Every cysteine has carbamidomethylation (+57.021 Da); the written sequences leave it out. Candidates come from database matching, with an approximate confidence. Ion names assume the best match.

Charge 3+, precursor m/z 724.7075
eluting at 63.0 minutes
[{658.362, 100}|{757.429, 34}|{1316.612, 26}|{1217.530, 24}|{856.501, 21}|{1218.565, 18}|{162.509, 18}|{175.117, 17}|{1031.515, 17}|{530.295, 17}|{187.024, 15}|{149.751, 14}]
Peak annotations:
175.117  y1 +R
530.295  y6
658.362  y8 +GA
757.429  y9 +V
856.501  y10 +V
1217.530  b10
1316.612  b11 +V
Top candidate: YPIIDHEYDAVVVGAGGAGLR (90%)
Elemental formula: C98H150N26O30 | Monoisotopic mass: 2171.1011 Da | Matched intensity: 75% | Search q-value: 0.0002 | Measured neutral mass: 2171.101 Da

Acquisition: Sample from Aspergillus brasiliensis CBS 101740. Conditions of this sample: strain: CBS 101740; material: conidia; treatment: untreated control; dose: 0 J/cm2. Proteolysis was carried out with trypsin. The instrument used was Q Exactive HF.